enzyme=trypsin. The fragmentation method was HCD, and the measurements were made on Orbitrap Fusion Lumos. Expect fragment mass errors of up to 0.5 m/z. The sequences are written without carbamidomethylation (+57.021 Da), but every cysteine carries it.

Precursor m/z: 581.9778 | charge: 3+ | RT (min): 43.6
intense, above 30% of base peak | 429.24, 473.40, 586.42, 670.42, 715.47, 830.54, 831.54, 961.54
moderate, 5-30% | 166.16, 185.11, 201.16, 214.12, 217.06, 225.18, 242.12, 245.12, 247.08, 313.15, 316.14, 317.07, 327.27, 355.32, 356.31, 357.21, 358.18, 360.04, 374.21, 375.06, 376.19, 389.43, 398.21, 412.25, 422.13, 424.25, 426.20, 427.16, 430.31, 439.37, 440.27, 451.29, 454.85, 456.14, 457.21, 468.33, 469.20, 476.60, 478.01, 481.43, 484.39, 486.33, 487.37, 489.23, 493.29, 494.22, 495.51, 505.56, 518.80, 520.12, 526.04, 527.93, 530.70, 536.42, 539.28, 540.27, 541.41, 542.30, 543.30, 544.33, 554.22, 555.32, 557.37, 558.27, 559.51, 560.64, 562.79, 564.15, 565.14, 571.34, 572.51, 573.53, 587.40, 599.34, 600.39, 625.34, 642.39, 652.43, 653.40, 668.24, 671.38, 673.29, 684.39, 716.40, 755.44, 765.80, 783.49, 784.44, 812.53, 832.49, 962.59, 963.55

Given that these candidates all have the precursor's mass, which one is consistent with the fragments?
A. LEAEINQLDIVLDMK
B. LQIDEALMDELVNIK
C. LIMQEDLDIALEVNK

Answer: B
Match counts for b and y ions: 4 for A, 14 for B and 8 for C.

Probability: 99%
Assigned peaks: y7 = 830.54; y4 = 473.40; y8 = 961.54; y7 isotope = 831.54; b6 = 670.42; y5 = 586.42; y6 = 715.47; b2 = 242.12; y8 isotope = 962.59; y3 = 374.21; b7 = 783.49; y5 isotope = 587.40; y3-NH3 = 357.21; b6 isotope = 671.38; y6 isotope = 716.40; y10 2+ = 573.53; a3 = 327.27; y8 2+ = 481.43; b3 = 355.32; b5 = 599.34; b7 isotope = 784.44; b2-NH3 = 225.18